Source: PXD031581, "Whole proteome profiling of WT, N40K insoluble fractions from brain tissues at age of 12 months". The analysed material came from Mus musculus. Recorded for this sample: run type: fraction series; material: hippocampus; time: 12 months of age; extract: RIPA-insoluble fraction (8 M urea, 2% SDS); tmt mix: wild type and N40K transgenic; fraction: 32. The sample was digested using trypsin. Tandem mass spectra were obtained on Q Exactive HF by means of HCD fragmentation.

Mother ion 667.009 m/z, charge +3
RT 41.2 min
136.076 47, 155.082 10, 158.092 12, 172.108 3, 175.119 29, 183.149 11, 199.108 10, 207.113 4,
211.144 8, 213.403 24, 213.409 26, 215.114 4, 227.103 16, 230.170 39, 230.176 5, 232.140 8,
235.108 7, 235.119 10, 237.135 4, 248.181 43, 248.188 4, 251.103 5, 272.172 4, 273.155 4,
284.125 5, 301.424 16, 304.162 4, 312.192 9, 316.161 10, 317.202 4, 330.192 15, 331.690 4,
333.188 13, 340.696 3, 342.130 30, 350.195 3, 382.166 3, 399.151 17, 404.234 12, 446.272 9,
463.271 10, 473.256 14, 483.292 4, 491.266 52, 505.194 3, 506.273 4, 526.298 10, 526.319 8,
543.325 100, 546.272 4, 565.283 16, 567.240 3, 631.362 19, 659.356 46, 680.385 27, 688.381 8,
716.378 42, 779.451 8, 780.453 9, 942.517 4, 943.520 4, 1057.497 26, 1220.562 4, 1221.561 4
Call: [+229.1629]-SSSPAGPEN[+0.9840]YVHPLTGR
Certainty: probable
Alternative assignments: none close
Chemical formula: C84[13C]4H136N23[15N]O29
Matched intensity: 77%
Backbone bonds with an ion: 13 of 16
Species: Mus musculus
Assigned peaks: 136.08 -> imm(Y), 155.08 -> int. GP, 158.09 -> y1-NH3, 175.12 -> y1, 183.15 -> int. PL-CO, 199.11 -> int. PE-CO, 211.14 -> int. PL, 215.11 -> y2-NH3, 227.10 -> int. PE, 230.17 -> whole tag, 232.14 -> y2, 235.12 -> int. HP, 237.14 -> int. VH, 284.13 -> int. GPE, 312.19 -> int. PLT, 316.16 -> y3-NH3, 317.20 -> b1, 331.69 -> y6-H2O++, 333.19 -> y3, 340.70 -> y6++, 342.13 -> int. PEN[+0.9840], 399.15 -> int. GPEN[+0.9840], 404.23 -> b2, 446.27 -> y4, 463.27 -> a3, 473.26 -> b3-H2O, 491.27 -> b3, 505.19 -> int. PEN[+0.9840]Y, 526.30 -> y5-NH3, 543.33 -> y5, 567.24 -> int. PAGPEN[+0.9840], 631.36 -> a5, 659.36 -> b5, 680.39 -> y6, 688.38 -> a6, 716.38 -> b6, 779.45 -> y7, 942.52 -> y8, 943.52 -> y8 iso1, 1057.50 -> b9, 1220.56 -> b10, 1221.56 -> b10 iso1